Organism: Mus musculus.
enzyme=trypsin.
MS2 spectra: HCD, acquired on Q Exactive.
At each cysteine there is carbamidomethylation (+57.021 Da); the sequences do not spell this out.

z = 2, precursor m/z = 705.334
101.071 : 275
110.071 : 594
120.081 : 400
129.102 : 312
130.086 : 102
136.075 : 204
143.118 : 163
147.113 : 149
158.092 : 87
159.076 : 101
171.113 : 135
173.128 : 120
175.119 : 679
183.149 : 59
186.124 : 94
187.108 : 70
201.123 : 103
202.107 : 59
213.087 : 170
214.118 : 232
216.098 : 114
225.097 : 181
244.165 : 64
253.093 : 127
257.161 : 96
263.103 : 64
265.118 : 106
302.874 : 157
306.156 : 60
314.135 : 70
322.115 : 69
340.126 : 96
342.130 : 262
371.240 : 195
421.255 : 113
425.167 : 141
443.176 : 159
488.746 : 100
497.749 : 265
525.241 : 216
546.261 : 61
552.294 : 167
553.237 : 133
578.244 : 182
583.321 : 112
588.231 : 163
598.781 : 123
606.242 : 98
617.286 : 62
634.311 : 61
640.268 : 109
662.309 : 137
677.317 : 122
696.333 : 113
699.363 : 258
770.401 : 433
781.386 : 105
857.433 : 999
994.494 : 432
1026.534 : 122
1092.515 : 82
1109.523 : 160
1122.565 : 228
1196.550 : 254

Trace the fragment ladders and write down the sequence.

From precursor m/z 705.334 and charge 2+, the neutral mass comes to 1408.653 Da.

y fragments, read from the C-terminus, starting with one water and one proton (19.018):
y1 175.119: +156.101 = R
y3 421.255: +246.136 = a gap consistent with F + V
y4 552.294: +131.039 = M
y5 699.363: +147.069 = F
y6 770.401: +71.038 = A
y7 857.433: +87.032 = S
y8 994.494: +137.061 = H
y9 1109.523: +115.029 = D
y10 1196.550: +87.027 = S
The gap from the last y ion to the whole peptide (MH+) is 213.11, which corresponds to a gap consistent with G + R, or N + V

b series read N-terminus first; origin at a proton (1.007):
b? 214.118: +213.111 = a gap consistent with G + R, or N + V
b? 553.237: +339.119 = an unresolved gap
b? 640.268: +87.031 = S

Combined: [gap 213.111]SDHSAFM[gap 246.136]R. These steps give only the mass of each gap.

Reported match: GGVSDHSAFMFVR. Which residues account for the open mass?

GGV accounts for the 213.111 gap (calc. 213.111).
FV accounts for the 246.136 gap (calc. 246.137).
The whole peptide comes to 1408.656 Da, against 1408.653 measured.

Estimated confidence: 0.99
Marked peaks: 110.07 = immonium H, 120.08 = immonium F, 158.09 = y1-NH3+, 159.08 = SA internal, 175.12 = y1+, 186.12 = a3+, 187.11 = VS internal, 214.12 = b3+, 225.10 = HS internal, 253.09 = DH internal, 257.16 = y2-NH3+, 322.12 = SDH-H2O internal, 340.13 = SDH internal, 421.26 = y3+, 488.75 = y8-H2O++, 497.75 = y8++, 525.24 = a6+, 546.26 = y9-H2O++, 552.29 = y4+, 553.24 = b6+, 598.78 = y10++, 640.27 = b7+, 696.33 = precursor-H2O++, 699.36 = y5+, 770.40 = y6+, 857.43 = y7+, 994.49 = y8+, 1109.52 = y9+, 1196.55 = y10+